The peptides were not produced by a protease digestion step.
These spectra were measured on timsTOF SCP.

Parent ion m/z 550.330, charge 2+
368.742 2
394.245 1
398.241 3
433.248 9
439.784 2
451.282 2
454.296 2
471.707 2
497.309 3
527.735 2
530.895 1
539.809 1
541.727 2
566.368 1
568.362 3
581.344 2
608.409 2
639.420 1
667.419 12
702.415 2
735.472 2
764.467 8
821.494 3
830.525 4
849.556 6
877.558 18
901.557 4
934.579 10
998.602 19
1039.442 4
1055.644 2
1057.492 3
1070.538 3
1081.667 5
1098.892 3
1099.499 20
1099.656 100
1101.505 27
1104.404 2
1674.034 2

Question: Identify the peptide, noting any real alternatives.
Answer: TPAKVGLPIGF
Match probability: 99%

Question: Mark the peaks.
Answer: 433.25 y4, 702.42 y7, 830.53 y8, 901.56 y9, 451.28 y9++, 998.60 y10, 398.24 b4, 497.31 b5, 667.42 b7, 764.47 b8, 877.56 b9, 934.58 b10, 639.42 a7, 849.56 a9, 1099.66 precursor, 566.37 int. PAKVGL

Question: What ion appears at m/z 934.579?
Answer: The ion observed at m/z 934.579 is b10. It represents the first 10 residues (TPAKVGLPIG), charge 1+.

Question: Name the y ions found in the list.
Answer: y4, y7, y8, y9 and y10.

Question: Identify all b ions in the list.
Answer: b4, b5, b7, b8, b9 and b10.

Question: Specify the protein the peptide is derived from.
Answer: Ubiquitin-associated protein 1 (UBAP1, Q9NZ09), residues 30 to 40.